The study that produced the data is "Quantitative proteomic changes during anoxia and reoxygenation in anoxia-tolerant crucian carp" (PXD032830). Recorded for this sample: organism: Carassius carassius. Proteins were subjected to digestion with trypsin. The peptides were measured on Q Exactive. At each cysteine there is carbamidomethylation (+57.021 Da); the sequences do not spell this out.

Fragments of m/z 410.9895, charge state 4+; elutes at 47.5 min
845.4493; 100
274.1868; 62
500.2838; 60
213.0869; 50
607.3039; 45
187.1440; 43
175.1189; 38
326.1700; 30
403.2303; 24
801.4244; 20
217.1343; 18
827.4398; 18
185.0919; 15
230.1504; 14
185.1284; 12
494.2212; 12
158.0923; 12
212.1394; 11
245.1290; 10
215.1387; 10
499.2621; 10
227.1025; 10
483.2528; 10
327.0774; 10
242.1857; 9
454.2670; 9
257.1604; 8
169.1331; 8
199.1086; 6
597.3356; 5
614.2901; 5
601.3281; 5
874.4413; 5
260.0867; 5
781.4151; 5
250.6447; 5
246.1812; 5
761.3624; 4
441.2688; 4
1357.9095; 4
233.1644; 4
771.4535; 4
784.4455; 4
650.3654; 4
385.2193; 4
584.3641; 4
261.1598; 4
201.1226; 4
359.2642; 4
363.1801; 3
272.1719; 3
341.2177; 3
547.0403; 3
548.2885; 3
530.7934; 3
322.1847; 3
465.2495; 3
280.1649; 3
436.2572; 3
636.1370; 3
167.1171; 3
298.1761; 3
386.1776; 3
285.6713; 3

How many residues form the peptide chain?
14 residues in total.

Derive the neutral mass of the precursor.
1639.929 Da, from (m/z − 1.00728) × 4.

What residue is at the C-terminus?
The residue is arginine (R).

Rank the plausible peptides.
ITKPDLKPFTPEVR
Chance of being right: 99%
Other contenders: none in contention

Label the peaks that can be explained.
845.4493	y7
274.1868	y2
500.2838	y4
213.0869	PD internal
187.1440	a2
175.1189	y1
326.1700	PDL internal
403.2303	y3
217.1343	PF-CO internal
827.4398	y7-H2O
185.0919	PD-CO internal
230.1504	TK internal
158.0923	y1-NH3
212.1394	TK-H2O internal
245.1290	PF internal
215.1387	b2
227.1025	PE internal
483.2528	y4-NH3
242.1857	LK internal
454.2670	KPDL internal
257.1604	y2-NH3
199.1086	TP internal
601.3281	y5
250.6447	y4++
385.2193	y3-H2O

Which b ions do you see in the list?
b2.

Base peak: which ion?
m/z 845.4493: y7, the last 7 residues (PFTPEVR), charge 1+.

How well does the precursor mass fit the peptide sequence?
The error is -0.5 ppm relative to the theoretical m/z of 410.9897.